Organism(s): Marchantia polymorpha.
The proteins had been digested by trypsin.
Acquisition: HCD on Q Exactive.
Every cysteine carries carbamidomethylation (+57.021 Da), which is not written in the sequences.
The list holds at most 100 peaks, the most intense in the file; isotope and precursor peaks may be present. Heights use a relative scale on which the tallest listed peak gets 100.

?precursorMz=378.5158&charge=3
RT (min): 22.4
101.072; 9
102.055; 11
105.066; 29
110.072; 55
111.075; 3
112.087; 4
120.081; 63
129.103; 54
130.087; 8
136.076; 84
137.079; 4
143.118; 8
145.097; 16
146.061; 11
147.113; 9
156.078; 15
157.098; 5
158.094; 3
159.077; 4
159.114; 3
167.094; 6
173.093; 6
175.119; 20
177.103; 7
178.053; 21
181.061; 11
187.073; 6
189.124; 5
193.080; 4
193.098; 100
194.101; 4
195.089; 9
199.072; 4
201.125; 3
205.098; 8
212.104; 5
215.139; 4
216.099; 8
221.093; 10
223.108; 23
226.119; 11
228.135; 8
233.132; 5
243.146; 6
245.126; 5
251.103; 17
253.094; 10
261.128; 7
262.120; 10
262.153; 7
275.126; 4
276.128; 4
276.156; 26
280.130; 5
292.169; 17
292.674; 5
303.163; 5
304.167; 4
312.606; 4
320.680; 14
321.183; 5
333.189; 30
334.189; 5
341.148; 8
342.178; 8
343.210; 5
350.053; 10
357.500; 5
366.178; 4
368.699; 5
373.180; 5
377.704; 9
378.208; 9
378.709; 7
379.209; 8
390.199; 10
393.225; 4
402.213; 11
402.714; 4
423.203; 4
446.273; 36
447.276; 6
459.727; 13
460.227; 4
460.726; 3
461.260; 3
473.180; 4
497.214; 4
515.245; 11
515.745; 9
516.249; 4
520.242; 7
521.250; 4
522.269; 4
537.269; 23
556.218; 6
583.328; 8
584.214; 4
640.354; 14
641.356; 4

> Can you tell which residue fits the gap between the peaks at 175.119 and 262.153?
That is a gap of 87.034, so it matches serine (S) (residue mass 87.032).

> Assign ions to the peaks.
y1 +R at 175.12 | y2 +S at 262.15 | y3 +A at 333.19 | y4 +L at 446.27 | y5 +H at 583.33 | y5++ at 292.17 | y6 +G at 640.35 | y6++ at 320.68 | y7++ +Y at 402.21 | y8++ +D at 459.73 | b2 +SQ at 216.10 | y1-NH3 at 158.09 | y2-NH3 at 245.13 | y9-NH3++ at 515.25 | b2-NH3 at 199.07 | int GHLA at 379.21 | int DYGH at 473.18 | Q immonium at 101.07 | H immonium at 110.07 | R-NH3 immonium at 112.09 | Y immonium at 136.08 | H immonium isotope at 111.08 | Y immonium isotope at 137.08 | y5++ isotope at 292.67 | y6++ isotope at 321.18 | y3 isotope at 334.19 | y7++ isotope at 402.71 | y4 isotope at 447.28 | y8++ isotope at 460.23 | y8++ 2nd isotope at 460.73 | y9-NH3++ isotope at 515.75 | y9-NH3++ 2nd isotope at 516.25 | y6 isotope at 641.36

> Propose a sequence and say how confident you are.
SQDYGHLASR 0.99

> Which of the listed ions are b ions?
b2.

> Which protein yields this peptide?
Dynamin-related protein 1E (Mp_4g10080, A0AAF6B8B5), residues 267 to 276 (shared; other genes: 1).

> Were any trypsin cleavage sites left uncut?
None.

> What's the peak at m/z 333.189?
For m/z 333.189, the assignment is y3: the last 3 residues (ASR), charge 1+.